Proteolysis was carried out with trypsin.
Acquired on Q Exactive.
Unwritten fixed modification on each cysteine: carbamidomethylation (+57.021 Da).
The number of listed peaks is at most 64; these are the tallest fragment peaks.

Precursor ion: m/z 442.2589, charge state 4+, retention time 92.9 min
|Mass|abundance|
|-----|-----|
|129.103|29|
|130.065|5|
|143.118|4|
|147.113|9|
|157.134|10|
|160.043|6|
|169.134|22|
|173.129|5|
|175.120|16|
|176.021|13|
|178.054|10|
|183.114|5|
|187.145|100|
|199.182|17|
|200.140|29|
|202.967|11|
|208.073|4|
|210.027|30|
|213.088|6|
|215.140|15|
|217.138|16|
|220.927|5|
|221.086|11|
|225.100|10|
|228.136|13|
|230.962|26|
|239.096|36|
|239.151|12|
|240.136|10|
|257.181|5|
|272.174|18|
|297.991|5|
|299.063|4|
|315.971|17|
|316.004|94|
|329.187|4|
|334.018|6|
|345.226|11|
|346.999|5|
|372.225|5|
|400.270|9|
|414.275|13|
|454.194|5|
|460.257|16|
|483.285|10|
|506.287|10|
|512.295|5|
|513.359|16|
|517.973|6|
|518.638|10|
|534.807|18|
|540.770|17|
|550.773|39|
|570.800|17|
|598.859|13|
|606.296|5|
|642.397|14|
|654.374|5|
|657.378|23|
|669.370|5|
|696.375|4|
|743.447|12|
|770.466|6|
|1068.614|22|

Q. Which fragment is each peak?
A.
175.120: y1+ +R
272.174: y2+ +P
400.270: y3+ +K
513.359: y4+ +L
257.181: y4++
642.397: y5+ +E
743.447: y6+ +T
372.225: y6++
1068.614: y9+ +PDI
534.807: y9++
598.859: y10++ +K
517.973: y13+++ +NLQ
215.140: b2+ +TI
329.187: b3+ +N
512.295: b9++
654.374: y11-NH3++
187.145: a2+

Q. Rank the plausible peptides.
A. TINLQKPDITELKPR
Reliability: 99%
Alternatives: n/a

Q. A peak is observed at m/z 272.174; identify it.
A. At m/z 272.174: y2+, corresponding to the last 2 residues (PR), charge 1+.

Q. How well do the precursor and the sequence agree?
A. The theoretical m/z is 442.2597, which gives an error of -1.9 ppm.

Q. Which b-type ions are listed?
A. b2, b3 and b9.